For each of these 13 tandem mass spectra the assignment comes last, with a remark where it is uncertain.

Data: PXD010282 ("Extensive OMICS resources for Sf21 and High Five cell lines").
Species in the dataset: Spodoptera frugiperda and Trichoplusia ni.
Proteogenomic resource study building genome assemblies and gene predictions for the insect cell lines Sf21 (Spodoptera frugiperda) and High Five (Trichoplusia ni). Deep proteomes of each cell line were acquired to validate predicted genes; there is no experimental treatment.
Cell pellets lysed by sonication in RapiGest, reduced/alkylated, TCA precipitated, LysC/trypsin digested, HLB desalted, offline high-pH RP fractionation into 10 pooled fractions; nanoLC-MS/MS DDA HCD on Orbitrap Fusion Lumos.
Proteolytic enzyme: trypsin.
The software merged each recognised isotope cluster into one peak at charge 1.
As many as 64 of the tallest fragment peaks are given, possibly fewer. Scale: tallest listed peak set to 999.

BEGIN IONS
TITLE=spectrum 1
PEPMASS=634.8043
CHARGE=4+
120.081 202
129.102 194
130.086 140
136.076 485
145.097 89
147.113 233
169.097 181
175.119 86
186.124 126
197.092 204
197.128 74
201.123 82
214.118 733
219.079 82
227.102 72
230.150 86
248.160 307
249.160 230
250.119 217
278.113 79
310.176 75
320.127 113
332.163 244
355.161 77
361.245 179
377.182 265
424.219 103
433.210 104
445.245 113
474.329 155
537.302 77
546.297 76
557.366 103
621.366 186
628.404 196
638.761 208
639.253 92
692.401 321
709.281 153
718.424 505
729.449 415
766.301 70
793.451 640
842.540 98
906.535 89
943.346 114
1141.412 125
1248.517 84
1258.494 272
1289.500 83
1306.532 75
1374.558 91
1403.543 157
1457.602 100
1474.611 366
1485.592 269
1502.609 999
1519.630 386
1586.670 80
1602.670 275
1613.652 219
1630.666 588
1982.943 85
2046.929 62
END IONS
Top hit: VNYLGEDNVFSPEQITAM(ox)LLTK plus a calcium ion in place of two protons (+37.947 Da), site not determined
P(correct): 90%
What each peak is: 120.081 imm. F; 129.102 y1-H2O; 130.086 y1-NH3; 136.076 imm. Y; 147.113 y1; 186.124 a2; 197.092 b2-NH3; 214.118 b2; 219.079 internal AM(ox); 227.102 internal PE; 230.150 y2-H2O; 248.160 y2; 250.119 internal NY-CO; 278.113 internal NY; 320.127 internal TAM(ox); 332.163 internal FSP; 355.161 internal PEQ; 361.245 y3; 377.182 b3; 433.210 internal ITAM(ox); 445.245 internal AM(ox)LL; 474.329 y4; 557.366 y5-CH4SO; 621.366 y5; 628.404 y6-CH4SO; 692.401 y6; 729.449 y7-CH4SO; 793.451 y7; 842.540 y8-CH4SO; 906.535 y8; 943.346 b8; 1258.494 b11-H2O; 1474.611 a13; 1485.592 b13-NH3; 1502.609 b13; 1602.670 a14; 1613.652 b14-NH3; 1630.666 b14; 1982.943 y18-CH4SO; 2046.929 y18

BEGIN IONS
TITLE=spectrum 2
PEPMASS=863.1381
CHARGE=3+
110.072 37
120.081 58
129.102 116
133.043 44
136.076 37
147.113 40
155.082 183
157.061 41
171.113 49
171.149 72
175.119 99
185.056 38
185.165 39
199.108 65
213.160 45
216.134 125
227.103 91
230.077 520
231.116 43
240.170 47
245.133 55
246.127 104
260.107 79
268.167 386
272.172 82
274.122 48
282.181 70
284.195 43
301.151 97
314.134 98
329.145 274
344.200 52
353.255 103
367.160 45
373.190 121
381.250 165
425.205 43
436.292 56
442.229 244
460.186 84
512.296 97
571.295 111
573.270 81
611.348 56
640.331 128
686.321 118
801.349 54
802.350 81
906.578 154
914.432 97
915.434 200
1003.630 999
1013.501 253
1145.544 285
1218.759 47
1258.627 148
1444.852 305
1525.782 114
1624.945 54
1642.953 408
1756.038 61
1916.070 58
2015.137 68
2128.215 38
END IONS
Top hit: NN(deam)VMLVC(cam)IPTPESKPPPTPILIR
P(correct): 65%
Other candidates: N(deam)NVMLVC(cam)IPTPESKPPPTPILIR, probability 30%
Same sequence; the site is what is uncertain.
What each peak is (top candidate): 133.043 imm. C(cam); 171.113 internal PT-CO; 175.119 y1; 185.165 internal LV-CO; 199.108 internal PT; 213.160 internal LV; 216.134 internal SK; 227.103 internal PE; 230.077 b2; 231.116 internal VM; 245.133 internal ML; 246.127 internal C(cam)I-CO; 260.107 internal VC(cam); 274.122 internal C(cam)I; 301.151 a3; 314.134 internal PES; 329.145 b3; 344.200 internal VML; 373.190 internal LVC(cam); 425.205 internal PTPE; 442.229 internal PESK; 460.186 b4; 573.270 b5; 640.331 internal PTPESK; 906.578 y8; 1003.630 y9; 1218.759 y11; 1444.852 y13; 1624.945 y15-H2O; 1642.953 y15; 1756.038 y16; 1916.070 y17; 2015.137 y18; 2128.215 y19

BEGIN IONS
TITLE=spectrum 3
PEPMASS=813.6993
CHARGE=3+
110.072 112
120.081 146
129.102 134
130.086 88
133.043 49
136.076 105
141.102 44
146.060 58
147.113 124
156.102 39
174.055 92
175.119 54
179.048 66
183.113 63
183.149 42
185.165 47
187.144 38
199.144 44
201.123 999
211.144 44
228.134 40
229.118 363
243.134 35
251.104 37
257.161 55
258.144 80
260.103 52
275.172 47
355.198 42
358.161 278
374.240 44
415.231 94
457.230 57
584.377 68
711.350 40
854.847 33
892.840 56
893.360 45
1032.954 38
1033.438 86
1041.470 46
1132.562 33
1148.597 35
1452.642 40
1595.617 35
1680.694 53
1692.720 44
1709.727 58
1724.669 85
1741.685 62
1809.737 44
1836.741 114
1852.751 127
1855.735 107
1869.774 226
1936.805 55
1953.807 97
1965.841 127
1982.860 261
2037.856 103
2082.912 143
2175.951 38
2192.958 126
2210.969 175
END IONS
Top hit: DIEVIC(cam)QEMEEQQNAPIVQK + a calcium ion in place of two protons (+37.947 Da) (site open)
P(correct): 90%
What each peak is: 129.102 y1-H2O; 130.086 y1-NH3; 133.043 imm. C(cam); 147.113 y1; 183.149 internal PI-CO; 201.123 a2; 211.144 internal PI; 228.134 internal VQ; 229.118 b2; 243.134 internal IE; 257.161 y2-H2O; 258.144 y2-NH3; 275.172 y2; 358.161 b3; 374.240 y3; 457.230 b4; 584.377 y5; 1032.954 y17-NH3 2+; 1041.470 y17 2+; 1452.642 y12; 1692.720 y14-NH3; 1852.751 y15-NH3; 1869.774 y15; 1965.841 y16-NH3; 1982.860 y16; 2192.958 y18-H2O; 2210.969 y18

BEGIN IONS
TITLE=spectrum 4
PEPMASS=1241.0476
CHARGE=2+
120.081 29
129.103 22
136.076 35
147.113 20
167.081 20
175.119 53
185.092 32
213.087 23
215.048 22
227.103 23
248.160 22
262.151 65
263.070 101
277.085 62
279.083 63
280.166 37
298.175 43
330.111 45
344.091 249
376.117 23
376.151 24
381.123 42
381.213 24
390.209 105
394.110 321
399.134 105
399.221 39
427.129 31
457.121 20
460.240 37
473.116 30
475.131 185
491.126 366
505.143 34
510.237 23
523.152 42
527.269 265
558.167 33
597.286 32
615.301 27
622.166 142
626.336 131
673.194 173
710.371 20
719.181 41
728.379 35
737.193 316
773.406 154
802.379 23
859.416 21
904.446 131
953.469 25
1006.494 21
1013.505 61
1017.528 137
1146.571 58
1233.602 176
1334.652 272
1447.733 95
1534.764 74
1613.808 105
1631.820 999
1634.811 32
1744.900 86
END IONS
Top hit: C(pyrocam)AEMM(ox)DLPSLTSELMFVHQSR
P(correct): 45%
Other candidates: C(pyrocam)AEM(ox)MDLPSLTSELMFVHQSR, probability 30%
Same sequence; the site is what is uncertain.
What each peak is (top candidate): 120.081 imm. F; 167.081 internal PS-H2O; 175.119 y1; 185.092 internal PS; 215.048 b2; 262.151 y2; 263.070 internal M(ox)D; 279.083 internal MM(ox); 280.166 internal LPS-H2O; 298.175 internal LPS; 344.091 b3; 376.151 internal M(ox)DL; 390.209 y3; 394.110 internal MM(ox)D; 399.221 internal PSLT; 457.121 b4-H2O; 475.131 b4; 510.237 y4-NH3; 523.152 internal EMM(ox)D; 527.269 y4; 558.167 b5-CH4SO; 615.301 internal PSLTSE; 622.166 b5; 626.336 y5; 673.194 b6-CH4SO; 719.181 b6-H2O; 737.193 b6; 773.406 y6; 904.446 y7; 1017.528 y8; 1146.571 y9; 1233.602 y10; 1334.652 y11; 1447.733 y12; 1534.764 y13; 1613.808 y14-H2O; 1631.820 y14; 1744.900 y15

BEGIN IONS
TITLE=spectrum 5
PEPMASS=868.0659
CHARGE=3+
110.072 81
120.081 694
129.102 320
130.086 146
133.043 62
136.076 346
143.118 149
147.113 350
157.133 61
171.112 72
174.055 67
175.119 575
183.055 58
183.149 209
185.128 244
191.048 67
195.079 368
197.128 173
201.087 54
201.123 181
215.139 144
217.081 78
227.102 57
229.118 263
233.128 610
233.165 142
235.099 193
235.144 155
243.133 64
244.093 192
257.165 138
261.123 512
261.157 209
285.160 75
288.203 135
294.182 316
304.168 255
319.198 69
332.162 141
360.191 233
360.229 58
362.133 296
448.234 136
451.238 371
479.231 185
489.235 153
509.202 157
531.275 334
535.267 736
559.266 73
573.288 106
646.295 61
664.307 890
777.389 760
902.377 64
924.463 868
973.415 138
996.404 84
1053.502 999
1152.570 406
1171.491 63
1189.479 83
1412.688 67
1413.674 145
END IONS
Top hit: LAEEDQTDASEPYVEFIESC(cam)LR with an M+1 precursor
P(correct): 90%
What each peak is: 120.081 imm. F; 133.043 imm. C(cam); 136.076 imm. Y; 157.133 a2; 175.119 y1; 185.128 b2; 201.087 internal AE; 201.123 internal VE-CO; 215.139 internal IE-CO; 217.081 internal TD; 227.102 internal EP; 229.118 internal VE; 233.128 internal PY-CO; 243.133 internal IE; 244.093 internal DQ; 261.123 internal PY; 288.203 y2; 360.191 internal PYV; 448.234 y3; 489.235 internal EPYV; 535.267 y4; 646.295 y5-H2O; 664.307 y5; 777.389 y6; 902.377 b8; 924.463 y7; 973.415 b9; 1053.502 y8; 1152.570 y9; 1189.479 b11; 1412.688 y11

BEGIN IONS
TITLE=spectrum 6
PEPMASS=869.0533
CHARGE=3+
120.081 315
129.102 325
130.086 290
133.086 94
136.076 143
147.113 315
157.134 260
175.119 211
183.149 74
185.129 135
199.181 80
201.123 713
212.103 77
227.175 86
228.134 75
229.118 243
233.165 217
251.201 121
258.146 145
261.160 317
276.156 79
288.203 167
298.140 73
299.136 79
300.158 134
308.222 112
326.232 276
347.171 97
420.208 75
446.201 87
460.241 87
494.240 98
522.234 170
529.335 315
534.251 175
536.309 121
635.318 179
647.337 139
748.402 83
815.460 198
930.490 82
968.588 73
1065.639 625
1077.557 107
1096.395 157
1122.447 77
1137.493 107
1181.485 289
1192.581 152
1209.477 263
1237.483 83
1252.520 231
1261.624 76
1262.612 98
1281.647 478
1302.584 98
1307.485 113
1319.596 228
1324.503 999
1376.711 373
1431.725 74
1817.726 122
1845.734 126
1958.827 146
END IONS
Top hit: DLSELNEC(cam)PLDPGGYFIINGSEK plus a calcium ion in place of two protons (+37.947 Da), site not determined
P(correct): 40%
What each peak is: 120.081 imm. F; 129.102 y1-H2O; 130.086 y1-NH3; 136.076 imm. Y; 147.113 y1; 199.181 internal II-CO; 201.123 a2; 212.103 internal PGG; 227.175 internal II; 228.134 internal LN; 229.118 b2; 233.165 internal FI-CO; 258.146 y2-H2O; 261.160 internal FI; 276.156 y2; 298.140 b3-H2O; 420.208 y4; 522.234 internal PGGYF; 534.251 y5; 635.318 internal PGGYFI; 647.337 y6; 1096.395 b9; 1181.485 a10; 1209.477 b10; 1281.647 y12; 1307.485 b11-NH3; 1324.503 b11; 1817.726 a16; 1845.734 b16; 1958.827 b17

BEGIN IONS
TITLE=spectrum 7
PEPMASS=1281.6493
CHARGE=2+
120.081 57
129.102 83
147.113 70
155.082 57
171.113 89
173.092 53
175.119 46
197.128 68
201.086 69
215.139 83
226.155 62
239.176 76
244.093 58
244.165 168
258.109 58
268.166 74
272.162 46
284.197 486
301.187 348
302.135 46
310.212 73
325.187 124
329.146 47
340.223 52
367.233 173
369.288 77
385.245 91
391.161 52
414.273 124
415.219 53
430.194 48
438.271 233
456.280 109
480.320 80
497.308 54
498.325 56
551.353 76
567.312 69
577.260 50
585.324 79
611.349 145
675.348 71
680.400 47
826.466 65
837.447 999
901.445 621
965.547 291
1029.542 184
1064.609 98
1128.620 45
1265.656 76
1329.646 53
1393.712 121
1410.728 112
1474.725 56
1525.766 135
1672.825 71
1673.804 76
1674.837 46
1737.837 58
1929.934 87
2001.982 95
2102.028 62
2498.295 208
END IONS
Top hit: LGILTAEQFDQW(diox)VKPENM(ox)LGPK
P(correct): 85%
What each peak is: 120.081 imm. F; 129.102 y1-H2O; 147.113 y1; 171.113 b2; 226.155 y2-H2O; 244.165 y2; 268.166 internal LGP; 284.197 b3; 301.187 y3; 302.135 internal TAE; 329.146 internal AEQ; 385.245 internal GILT; 391.161 internal QFD; 414.273 y4; 415.219 internal LTAE; 430.194 internal TAEQ; 480.320 b5-H2O; 497.308 y5-CH4SO; 498.325 b5; 551.353 b6-H2O; 611.349 y6-CH4SO; 675.348 y6; 680.400 b7-H2O; 826.466 b8; 837.447 y8-CH4SO; 901.445 y8; 965.547 y9-CH4SO; 1029.542 y9; 1064.609 y10-CH4SO; 1128.620 y10; 1329.646 y11-NH3; 1410.728 y12-CH4SO; 1474.725 y12; 1525.766 y13-CH4SO; 1672.825 y14-CH4SO; 1929.934 y16-CH4SO; 2001.982 b17; 2102.028 y18-CH4SO

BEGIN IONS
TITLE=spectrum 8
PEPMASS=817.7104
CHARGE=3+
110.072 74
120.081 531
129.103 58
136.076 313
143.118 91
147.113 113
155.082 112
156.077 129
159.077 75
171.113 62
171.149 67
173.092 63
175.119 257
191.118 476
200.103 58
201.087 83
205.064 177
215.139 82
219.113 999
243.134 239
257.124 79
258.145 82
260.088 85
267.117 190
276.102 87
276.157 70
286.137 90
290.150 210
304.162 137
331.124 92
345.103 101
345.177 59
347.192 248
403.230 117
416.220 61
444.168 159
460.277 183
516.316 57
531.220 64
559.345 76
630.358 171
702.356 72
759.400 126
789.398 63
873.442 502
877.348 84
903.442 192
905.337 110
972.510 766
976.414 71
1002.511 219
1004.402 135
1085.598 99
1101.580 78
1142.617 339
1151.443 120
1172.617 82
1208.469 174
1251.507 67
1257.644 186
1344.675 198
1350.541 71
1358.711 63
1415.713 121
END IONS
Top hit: YMN(deam)GHSDVVM(ox)GAAVVNDDVIAEK
P(correct): 85%
What each peak is: 110.072 imm. H; 129.103 y1-H2O; 136.076 imm. Y; 147.113 y1; 200.103 internal GAA; 258.145 y2-H2O; 267.117 a2; 276.102 internal M(ox)GA; 276.157 y2; 345.103 internal NDD; 347.192 y3; 444.168 b8-H2O 2+; 460.277 y4; 559.345 y5; 789.398 y7; 903.442 y8; 1002.511 y9; 1101.580 y10; 1151.443 b10; 1172.617 y11; 1208.469 b11; 1350.541 b13

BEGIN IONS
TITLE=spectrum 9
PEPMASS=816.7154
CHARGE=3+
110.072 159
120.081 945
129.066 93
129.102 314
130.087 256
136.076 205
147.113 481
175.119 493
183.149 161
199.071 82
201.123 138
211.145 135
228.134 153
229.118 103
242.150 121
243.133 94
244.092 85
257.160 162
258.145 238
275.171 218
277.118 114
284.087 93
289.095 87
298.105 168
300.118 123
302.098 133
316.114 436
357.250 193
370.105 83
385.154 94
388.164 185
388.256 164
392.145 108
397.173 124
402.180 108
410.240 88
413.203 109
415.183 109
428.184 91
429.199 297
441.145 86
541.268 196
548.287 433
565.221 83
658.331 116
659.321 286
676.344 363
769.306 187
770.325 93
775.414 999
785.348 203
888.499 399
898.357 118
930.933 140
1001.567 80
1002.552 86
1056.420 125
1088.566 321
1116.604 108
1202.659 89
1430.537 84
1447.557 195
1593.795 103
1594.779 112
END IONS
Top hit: LPSDQFSEQFEDLIVQC(cam)LQK, carrying an aluminium ion in place of three protons (+23.958 Da) at an undetermined site
P(correct): 90%
What each peak is: 120.081 imm. F; 129.102 y1-H2O; 130.087 y1-NH3; 147.113 y1; 183.149 a2; 201.123 internal DL-CO; 211.145 b2; 228.134 internal VQ; 229.118 internal DL; 242.150 internal LQ; 244.092 internal DQ; 257.160 y2-H2O; 258.145 y2-NH3; 275.171 y2; 277.118 internal FE; 289.095 internal QC(cam); 300.118 internal PSD; 388.164 internal VQC(cam); 388.256 y3; 392.145 internal FED; 402.180 internal QC(cam)L; 413.203 b4; 541.268 b5; 548.287 y4; 659.321 y5-NH3; 676.344 y5; 775.414 y6; 888.499 y7; 1056.420 b9; 1116.604 y9; 1430.537 b12-NH3; 1447.557 b12

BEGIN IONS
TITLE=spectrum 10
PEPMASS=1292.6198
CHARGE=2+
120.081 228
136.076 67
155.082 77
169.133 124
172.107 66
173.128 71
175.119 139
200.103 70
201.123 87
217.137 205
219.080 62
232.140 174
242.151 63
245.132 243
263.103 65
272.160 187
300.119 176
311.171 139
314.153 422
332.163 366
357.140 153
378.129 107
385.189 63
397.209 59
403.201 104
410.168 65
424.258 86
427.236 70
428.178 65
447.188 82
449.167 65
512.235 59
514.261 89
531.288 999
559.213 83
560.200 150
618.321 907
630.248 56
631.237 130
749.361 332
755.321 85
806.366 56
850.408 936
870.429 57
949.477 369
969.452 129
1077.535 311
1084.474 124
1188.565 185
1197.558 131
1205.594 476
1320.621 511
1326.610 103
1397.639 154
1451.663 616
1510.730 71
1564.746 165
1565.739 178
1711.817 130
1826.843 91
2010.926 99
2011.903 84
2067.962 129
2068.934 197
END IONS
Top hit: LMSLAGPSDFLMDQQVTMSPTTGR with an M+1 precursor
P(correct): 99%
What each peak is: 120.081 imm. F; 155.082 internal GP; 173.128 internal SL-CO; 175.119 y1; 201.123 internal SL; 217.137 a2; 219.080 internal MS; 232.140 y2; 242.151 internal LAG; 245.132 b2; 263.103 internal DF; 272.160 internal SLA; 300.119 internal PSD; 314.153 b3-H2O; 332.163 b3; 357.140 internal GPSD; 403.201 internal MSLA; 427.236 b4-H2O; 447.188 internal PSDF; 514.261 y5-NH3; 531.288 y5; 618.321 y6; 749.361 y7; 850.408 y8; 949.477 y9; 1077.535 y10; 1188.565 y11-NH3; 1205.594 y11; 1320.621 y12; 1451.663 y13; 1564.746 y14; 1565.739 y14 iso1; 1711.817 y15; 1826.843 y16; 2010.926 y18; 2067.962 y19

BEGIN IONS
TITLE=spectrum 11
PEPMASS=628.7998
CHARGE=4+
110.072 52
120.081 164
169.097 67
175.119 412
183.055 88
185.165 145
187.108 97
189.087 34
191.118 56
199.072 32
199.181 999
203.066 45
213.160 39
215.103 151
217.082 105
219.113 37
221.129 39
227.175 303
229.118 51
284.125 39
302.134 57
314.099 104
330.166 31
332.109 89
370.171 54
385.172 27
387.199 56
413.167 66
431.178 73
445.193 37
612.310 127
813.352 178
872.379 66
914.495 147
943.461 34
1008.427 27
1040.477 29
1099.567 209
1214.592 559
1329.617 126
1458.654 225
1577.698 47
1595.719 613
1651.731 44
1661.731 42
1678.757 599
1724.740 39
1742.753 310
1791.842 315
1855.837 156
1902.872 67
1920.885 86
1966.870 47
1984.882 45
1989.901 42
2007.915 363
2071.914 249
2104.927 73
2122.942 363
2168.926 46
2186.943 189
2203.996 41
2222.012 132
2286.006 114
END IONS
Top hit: IIVDSEIM(ox)HEDDRLW(diox)PQPDR
P(correct): 90%
What each peak is: 110.072 imm. H; 175.119 y1; 185.165 internal IV-CO; 187.108 internal VD-CO; 189.087 internal SE-CO; 199.072 internal SE-H2O; 199.181 a2; 203.066 internal DS; 213.160 internal IV; 215.103 internal VD; 217.082 internal SE; 227.175 b2; 284.125 internal VDS-H2O; 302.134 internal VDS; 314.099 internal DSE-H2O; 330.166 internal SEI; 332.109 internal DSE; 370.171 y3-NH3; 387.199 y3; 431.178 internal VDSE; 445.193 internal DSEI; 612.310 y5; 813.352 y6-NH3; 943.461 y7; 1099.567 y8; 1214.592 y9; 1329.617 y10; 1458.654 y11; 1577.698 y12-H2O; 1595.719 y12; 1678.757 y13-CH4SO; 1724.740 y13-H2O; 1742.753 y13; 1791.842 y14-CH4SO; 1855.837 y14; 1920.885 y15-CH4SO; 1966.870 y15-H2O; 1984.882 y15; 2007.915 y16-CH4SO; 2071.914 y16; 2122.942 y17-CH4SO; 2168.926 y17-H2O; 2186.943 y17; 2222.012 y18-CH4SO; 2286.006 y18

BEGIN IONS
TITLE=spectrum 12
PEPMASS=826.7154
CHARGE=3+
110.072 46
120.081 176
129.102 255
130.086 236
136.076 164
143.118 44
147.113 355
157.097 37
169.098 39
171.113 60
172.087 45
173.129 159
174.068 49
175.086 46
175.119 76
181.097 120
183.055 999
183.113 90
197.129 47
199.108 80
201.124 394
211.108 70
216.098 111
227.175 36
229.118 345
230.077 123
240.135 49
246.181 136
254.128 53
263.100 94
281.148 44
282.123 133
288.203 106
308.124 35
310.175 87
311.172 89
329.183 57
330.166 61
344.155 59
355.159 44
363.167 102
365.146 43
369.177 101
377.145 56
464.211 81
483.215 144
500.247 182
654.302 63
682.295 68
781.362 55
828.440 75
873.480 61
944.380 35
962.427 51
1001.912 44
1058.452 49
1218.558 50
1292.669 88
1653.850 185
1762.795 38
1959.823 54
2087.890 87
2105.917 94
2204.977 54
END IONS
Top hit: LSQIDDLYQEFNTPEGASSVVK, carrying a calcium ion in place of two protons (+37.947 Da) at an undetermined site
P(correct): 40%
What each peak is: 120.081 imm. F; 129.102 y1-H2O; 130.086 y1-NH3; 136.076 imm. Y; 147.113 y1; 173.129 y3 2+; 183.113 b2-H2O; 201.124 b2; 216.098 internal GAS; 246.181 y2; 311.172 b3-H2O; 329.183 b3; 355.159 internal PEGA; 363.167 internal FNT; 1959.823 b17

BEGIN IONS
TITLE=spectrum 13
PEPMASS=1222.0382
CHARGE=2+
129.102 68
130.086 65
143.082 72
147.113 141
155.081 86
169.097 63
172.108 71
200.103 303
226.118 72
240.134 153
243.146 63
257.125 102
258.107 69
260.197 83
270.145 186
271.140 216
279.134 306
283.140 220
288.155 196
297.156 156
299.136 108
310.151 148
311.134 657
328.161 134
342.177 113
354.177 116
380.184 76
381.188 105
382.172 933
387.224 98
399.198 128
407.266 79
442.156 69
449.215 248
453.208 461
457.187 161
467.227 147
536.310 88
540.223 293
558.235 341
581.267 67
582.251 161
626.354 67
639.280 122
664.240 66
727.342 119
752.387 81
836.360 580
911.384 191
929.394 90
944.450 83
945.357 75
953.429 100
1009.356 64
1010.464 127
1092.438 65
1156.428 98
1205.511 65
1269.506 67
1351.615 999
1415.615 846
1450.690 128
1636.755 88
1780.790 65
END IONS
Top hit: QAGAAAEGSGEVPSNM(ox)W(diox)SEEFIK
P(correct): 85%
What each peak is: 129.102 y1-H2O; 130.086 y1-NH3; 143.082 internal AA; 147.113 y1; 172.108 a2; 200.103 b2; 257.125 b3; 258.107 internal AEG; 260.197 y2; 271.140 internal AGAA; 299.136 internal PSN; 310.151 b4-H2O; 311.134 b4-NH3; 328.161 b4; 381.188 b5-H2O; 382.172 b5-NH3; 399.198 b5; 407.266 y3; 453.208 b6-NH3; 536.310 y4; 581.267 b7-H2O; 582.251 b7-NH3; 664.240 internal PSNM(ox)W(diox); 752.387 y6; 911.384 b11-H2O; 929.394 b11; 953.429 y7-NH3; 1010.464 b12-H2O; 1351.615 y11-CH4SO; 1415.615 y11; 1450.690 y12-CH4SO; 1636.755 y14-CH4SO